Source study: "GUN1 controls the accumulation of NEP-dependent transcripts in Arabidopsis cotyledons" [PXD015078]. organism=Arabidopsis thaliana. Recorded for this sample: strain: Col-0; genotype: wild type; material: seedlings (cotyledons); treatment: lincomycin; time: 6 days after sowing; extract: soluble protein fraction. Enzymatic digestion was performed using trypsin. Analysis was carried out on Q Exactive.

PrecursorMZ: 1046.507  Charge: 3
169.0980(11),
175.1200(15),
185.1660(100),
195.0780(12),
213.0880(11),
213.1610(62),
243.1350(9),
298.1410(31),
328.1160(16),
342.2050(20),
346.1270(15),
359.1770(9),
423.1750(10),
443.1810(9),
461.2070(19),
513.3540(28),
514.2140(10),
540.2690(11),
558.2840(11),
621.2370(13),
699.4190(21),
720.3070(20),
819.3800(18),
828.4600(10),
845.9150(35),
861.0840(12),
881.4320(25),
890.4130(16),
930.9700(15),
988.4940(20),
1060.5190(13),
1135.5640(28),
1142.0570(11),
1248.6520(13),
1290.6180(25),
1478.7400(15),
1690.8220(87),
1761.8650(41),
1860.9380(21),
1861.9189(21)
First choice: VIETDPAEYC[Carbamidomethyl]VVAPDTEIFC[Carbamidomethyl]EGEPIKR, probability 99%
Modified residues: carbamidomethylation on C10 and carbamidomethylation on C20 | Chemical formula: C137H213N33O47S2 | Calculated monoisotopic mass: 3136.4733 Da | Backbone bonds with an ion: 16 of 26 | Observed mass: 3136.499 Da
Identified fragments: 185.1660: a2, 1690.8220: y14, 213.1610: b2, 1761.8650: y15, 845.9150: y14^2, 298.1410: int. PAE, 513.3540: y4, 1135.5640: y9, 1290.6180: y22^2, 881.4320: y15^2, 1860.9380: y16, 699.4190: y6, 988.4940: y8, 720.3070: int. PAEYC[Carbamidomethyl]V, 342.2050: b3, 461.2070: int. PAEY, 328.1160: int. ETD-18, 1478.7400: y12, 930.9700: y16^2, 175.1200: y1, 346.1270: int. ETD, 1248.6520: y10, 621.2370: int. PAEYC[Carbamidomethyl], 1060.5190: y18^2, 169.0980: int. PA, 1142.0570: y19^2, 558.2840: b5, 540.2690: b5-18, 213.0880: int. DP, 423.1750: int. YC[Carbamidomethyl]V, 828.4600: y7, 243.1350: int. IE, 443.1810: int. ETDP, 359.1770: int. C[Carbamidomethyl]VV